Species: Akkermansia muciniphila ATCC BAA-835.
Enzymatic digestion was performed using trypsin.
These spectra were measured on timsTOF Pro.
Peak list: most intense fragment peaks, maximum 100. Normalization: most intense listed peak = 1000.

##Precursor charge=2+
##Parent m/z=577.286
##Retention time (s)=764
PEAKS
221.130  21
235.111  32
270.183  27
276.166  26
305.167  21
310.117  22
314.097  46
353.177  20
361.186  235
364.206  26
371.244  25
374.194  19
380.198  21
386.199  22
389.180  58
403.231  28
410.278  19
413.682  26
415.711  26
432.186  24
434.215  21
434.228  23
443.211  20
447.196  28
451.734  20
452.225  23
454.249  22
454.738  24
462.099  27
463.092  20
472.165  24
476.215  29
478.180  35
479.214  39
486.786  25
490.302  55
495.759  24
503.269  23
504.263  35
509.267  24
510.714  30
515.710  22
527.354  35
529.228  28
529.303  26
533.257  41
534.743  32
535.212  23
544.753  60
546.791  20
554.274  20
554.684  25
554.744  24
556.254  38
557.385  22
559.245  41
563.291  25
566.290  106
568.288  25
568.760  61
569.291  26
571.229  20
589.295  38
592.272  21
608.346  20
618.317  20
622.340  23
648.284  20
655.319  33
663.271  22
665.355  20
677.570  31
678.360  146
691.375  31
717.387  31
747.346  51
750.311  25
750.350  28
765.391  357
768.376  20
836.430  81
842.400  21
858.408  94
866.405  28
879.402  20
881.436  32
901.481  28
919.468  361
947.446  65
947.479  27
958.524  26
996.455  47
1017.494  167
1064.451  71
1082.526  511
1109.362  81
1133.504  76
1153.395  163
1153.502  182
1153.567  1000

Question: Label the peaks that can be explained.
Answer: 276.166 -> y2 | 490.302 -> y4 | 678.360 -> y6 | 765.391 -> y7 | 836.430 -> y8 | 919.468 -> y9 | 1082.526 -> y10 | 235.111 -> b2 | 389.180 -> b4 | 476.215 -> b5 | 371.244 -> y3-H2O | 374.194 -> y7-H2O++ | 533.257 -> y10-NH3++ | 361.186 -> a4 | 568.288 -> precursor-H2O++ | 1153.567 -> precursor

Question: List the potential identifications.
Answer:
1. AYT[Dehydrated]ASGMTLTR - high, 90%

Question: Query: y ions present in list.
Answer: y2, y4, y6, y7, y8, y9 and y10.

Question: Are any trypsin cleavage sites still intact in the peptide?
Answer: It has none.